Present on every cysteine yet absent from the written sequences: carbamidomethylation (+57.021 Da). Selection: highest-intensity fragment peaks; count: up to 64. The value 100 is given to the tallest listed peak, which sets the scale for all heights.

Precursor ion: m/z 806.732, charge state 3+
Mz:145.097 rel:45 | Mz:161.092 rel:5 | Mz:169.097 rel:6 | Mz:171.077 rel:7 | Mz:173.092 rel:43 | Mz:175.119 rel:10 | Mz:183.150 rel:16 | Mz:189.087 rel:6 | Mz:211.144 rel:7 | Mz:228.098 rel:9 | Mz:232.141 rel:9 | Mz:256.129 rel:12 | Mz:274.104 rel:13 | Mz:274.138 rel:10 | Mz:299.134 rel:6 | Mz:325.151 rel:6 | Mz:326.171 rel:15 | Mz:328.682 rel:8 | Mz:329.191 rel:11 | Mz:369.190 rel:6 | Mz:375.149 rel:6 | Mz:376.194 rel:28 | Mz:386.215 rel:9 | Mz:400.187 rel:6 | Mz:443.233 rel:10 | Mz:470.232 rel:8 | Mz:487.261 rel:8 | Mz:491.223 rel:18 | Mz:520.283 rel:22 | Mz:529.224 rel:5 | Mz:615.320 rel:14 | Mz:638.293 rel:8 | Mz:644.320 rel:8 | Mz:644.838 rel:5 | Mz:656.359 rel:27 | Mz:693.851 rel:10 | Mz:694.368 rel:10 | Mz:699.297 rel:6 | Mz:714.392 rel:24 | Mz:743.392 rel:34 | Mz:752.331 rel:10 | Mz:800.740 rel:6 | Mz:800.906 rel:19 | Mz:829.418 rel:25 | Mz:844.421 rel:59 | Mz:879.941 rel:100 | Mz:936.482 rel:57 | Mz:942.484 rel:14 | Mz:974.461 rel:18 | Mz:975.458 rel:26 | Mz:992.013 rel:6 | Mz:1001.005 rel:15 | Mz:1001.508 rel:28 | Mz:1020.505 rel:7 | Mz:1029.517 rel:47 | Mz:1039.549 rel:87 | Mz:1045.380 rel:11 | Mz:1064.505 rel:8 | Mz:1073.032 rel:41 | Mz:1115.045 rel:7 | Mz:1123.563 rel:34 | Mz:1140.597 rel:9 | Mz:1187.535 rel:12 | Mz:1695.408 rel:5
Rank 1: TATSGELASDVVSIQSTDGRNPGR
Chance of being right: 0.99
Chemical formula: C97H164N32O40 | Calculated monoisotopic mass: 2417.1783 Da | Matched intensity: 61% | Cleavages seen: 16 of 23 | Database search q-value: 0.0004 | Protein match: Basic 7S globulin-like (OLEA9_A000462, A0A8S0VLB5) | Residues: 128-151 | Species: Olea europaea | Observed mass: 2417.174 Da | Order not fixed by the main ion series: T1-A2, S13-D18, G19-R20
Matched peaks: y(1) +R 175.119 | y(2) +G 232.141 | y(3) +P 329.191 | y(4) +N 443.233 | y(6) +GR 656.359 | y(6)²⁺ 328.682 | y(12)²⁺ 644.320 | y(13)²⁺ +V 693.851 | y(14)²⁺ +V 743.392 | y(15)²⁺ +D 800.906 | y(16)²⁺ +S 844.421 | y(17)²⁺ +A 879.941 | y(18)²⁺ +L 936.482 | y(19)²⁺ +E 1001.005 | y(20)²⁺ +G 1029.517 | y(21)²⁺ +S 1073.032 | y(22)²⁺ +T 1123.563 | b(2) +TA 173.092 | b(3) +T 274.138 | y(20)-H2O²⁺ 1020.505 | y(21)-NH3²⁺ 1064.505 | y(22)-NH3²⁺ 1115.045 | b(3)-H2O 256.129 | b(5)-H2O 400.187 | b(6)-H2O 529.224 | a(2) 145.097 | precursor-H2O³⁺ 800.740 | TS-CO internal 161.092 | TS-H2O internal 171.077 | TS internal 189.087 | SGE internal 274.104 | TSGE internal 375.149 | y(19)²⁺ 13C 1001.508

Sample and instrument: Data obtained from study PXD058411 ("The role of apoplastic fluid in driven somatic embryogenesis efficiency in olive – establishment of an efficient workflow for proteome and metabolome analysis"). The biological source of the sample is Olea europaea subsp. europaea. Sample details: strain: cultivar Galega vulgar, embryogenic line; material: conditioned culture medium (secretome). Proteolytic enzyme: trypsin. For these measurements the instrument was Orbitrap Exploris 240.